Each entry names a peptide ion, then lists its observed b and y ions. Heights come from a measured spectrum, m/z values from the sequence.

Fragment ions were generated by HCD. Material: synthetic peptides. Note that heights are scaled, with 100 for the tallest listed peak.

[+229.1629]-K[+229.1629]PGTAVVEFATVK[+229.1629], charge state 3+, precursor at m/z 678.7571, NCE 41
294.218,11% "b1++"
371.255,6% "b3++"
376.276,54% "y1"
421.779,33% "b4++"
457.297,100% "b5++"
475.344,28% "y2"
506.831,85% "b6++"
556.366,42% "b7++"
576.392,40% "y3"
587.428,38% "b1"
620.887,49% "b8++"
647.429,32% "y4"
694.421,7% "b9++"
729.940,3% "b10++"
794.497,22% "y5"
842.550,5% "b4"
913.587,16% "b5"
923.540,15% "y6"
1012.656,12% "b6"
1022.608,9% "y7"
1111.724,3% "b7"
1121.677,2% "y8"
1240.767,5% "b8"
1387.835,1% "b9"
1447.836,3% "y12"

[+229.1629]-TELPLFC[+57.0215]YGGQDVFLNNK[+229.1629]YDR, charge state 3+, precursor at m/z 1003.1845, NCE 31
175.119,60% "y1"
460.260,40% "b2"
573.345,80% "b3"
699.391,80% "y9++"
783.481,40% "b5"
930.550,40% "b6"
1090.580,20% "b7"
1218.104,100% "y18++"
1274.646,20% "y19++"
1298.705,20% "y8"
1417.217,60% "b20++"

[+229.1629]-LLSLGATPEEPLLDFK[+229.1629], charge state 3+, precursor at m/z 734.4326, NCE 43
343.254,41% "b1"
376.276,59% "y1"
456.338,37% "b2"
481.300,2% "y6++"
523.344,100% "y2"
543.370,49% "b3"
638.371,65% "y3"
656.454,29% "b4"
713.476,77% "b5"
751.455,42% "y4"
784.513,65% "b6"
864.539,11% "y5"
885.561,45% "b7"
961.592,29% "y6"
1090.635,2% "y7"
1111.656,5% "b9"
1240.699,4% "b10"

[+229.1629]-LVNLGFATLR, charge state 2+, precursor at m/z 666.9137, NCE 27
175.119,95% "y1"
288.203,9% "y2"
343.254,100% "b1"
442.323,49% "b2"
556.366,21% "b3"
607.356,7% "y5"
669.450,27% "b4"
726.471,18% "b5"
777.462,9% "y7"
873.540,12% "b6"
891.505,40% "y8"
944.577,19% "b7"
990.573,48% "y9"
1045.624,22% "b8"
1158.708,21% "b9"

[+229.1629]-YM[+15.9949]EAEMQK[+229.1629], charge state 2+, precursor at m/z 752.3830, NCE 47
376.276,71% "y1"
393.234,100% "b1"
504.334,36% "y2"
540.269,3% "b2"
635.375,27% "y3"
669.312,4% "b3"
740.349,2% "b4"
764.417,9% "y4"
835.455,10% "y5"
869.391,2% "b5"
964.497,5% "y6"

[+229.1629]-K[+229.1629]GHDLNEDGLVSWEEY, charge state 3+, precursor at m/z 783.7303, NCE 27
182.081,17% "y1"
311.124,5% "y2"
440.166,4% "y3"
448.771,5% "b4++"
505.313,1% "b5++"
562.335,3% "b6++"
626.246,3% "y4"
626.856,5% "b7++"
684.370,22% "b8++"
712.880,29% "b9++"
769.422,82% "b10++"
818.957,100% "b11++"
862.473,57% "b12++"
896.535,3% "b4"
955.512,16% "b13++"
1020.034,26% "b14++"
1084.555,5% "b15++"

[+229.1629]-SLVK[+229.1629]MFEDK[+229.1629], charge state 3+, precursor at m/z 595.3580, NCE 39
317.202,33% "b1"
376.276,100% "y1"
430.286,30% "b2"
443.810,39% "b4++"
491.303,26% "y2"
509.330,29% "b5++"
529.355,27% "b3"
582.864,17% "b6++"
620.345,24% "y3"
628.360,19% "y6++"
647.386,23% "b7++"
677.894,20% "y7++"
704.899,61% "b8++"
734.436,18% "y8++"
767.414,28% "y4"
898.454,23% "y5"

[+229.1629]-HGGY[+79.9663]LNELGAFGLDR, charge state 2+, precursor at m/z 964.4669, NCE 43
175.119,100% "y1"
290.146,9% "y2"
367.229,45% "b1"
403.230,4% "y3"
424.251,12% "b2"
460.251,16% "y4"
481.272,18% "b3"
540.739,19% "b7++"
607.320,13% "y5"
678.357,10% "y6"
724.302,13% "b4"
735.378,19% "y7"
837.386,8% "b5"
848.462,26% "y8"
951.429,14% "b6"
977.505,9% "y9"
1080.471,9% "b7"
1091.548,10% "y10"
1204.632,6% "y11"
1250.577,4% "b9"
1561.705,7% "y14"

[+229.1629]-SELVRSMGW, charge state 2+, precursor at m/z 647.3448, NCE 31
205.097,60% "y1"
262.119,100% "y2"
317.202,30% "b1"
407.753,50% "b5++"
446.245,73% "b2"
451.269,29% "b6++"
516.789,23% "b7++"
545.300,79% "b8++"
559.329,80% "b3"
636.292,23% "y5"
658.397,93% "b4"
735.361,14% "y6"
848.445,90% "y7"
977.487,54% "y8"